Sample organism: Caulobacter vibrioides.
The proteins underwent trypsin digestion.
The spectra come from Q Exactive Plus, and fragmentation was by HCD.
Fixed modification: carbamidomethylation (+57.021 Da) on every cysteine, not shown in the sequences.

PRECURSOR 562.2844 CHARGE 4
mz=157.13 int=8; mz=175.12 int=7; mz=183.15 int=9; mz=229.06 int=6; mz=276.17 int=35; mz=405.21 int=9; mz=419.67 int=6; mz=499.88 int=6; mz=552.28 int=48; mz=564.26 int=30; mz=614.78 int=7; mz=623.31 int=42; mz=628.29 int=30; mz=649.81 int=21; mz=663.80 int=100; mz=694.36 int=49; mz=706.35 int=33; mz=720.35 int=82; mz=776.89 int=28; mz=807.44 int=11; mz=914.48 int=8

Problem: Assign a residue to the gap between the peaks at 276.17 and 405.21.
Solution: gap=129.04; residue=glutamate (E); residue mass=129.04

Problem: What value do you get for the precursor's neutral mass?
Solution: 2245.108 Da. Working: subtract the proton mass 1.00728 from the m/z, then multiply by 4.

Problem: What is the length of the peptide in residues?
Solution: A total of 21 residues.

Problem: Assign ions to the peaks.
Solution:
| m/z | ion |
|---|---|
| 175.12 | y1 |
| 276.17 | y2 |
| 405.21 | y3 |
| 552.28 | y4 |
| 623.31 | y5 |
| 694.36 | y6 |
| 807.44 | y7 |
| 564.26 | b10(2+) |
| 628.29 | b12(2+) |
| 663.80 | b13(2+) |
| 720.35 | b14(2+) |
| 776.89 | b15(2+) |

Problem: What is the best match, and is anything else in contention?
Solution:
1. VDREDRSPGDGAALLAAFETR (firm, 99%)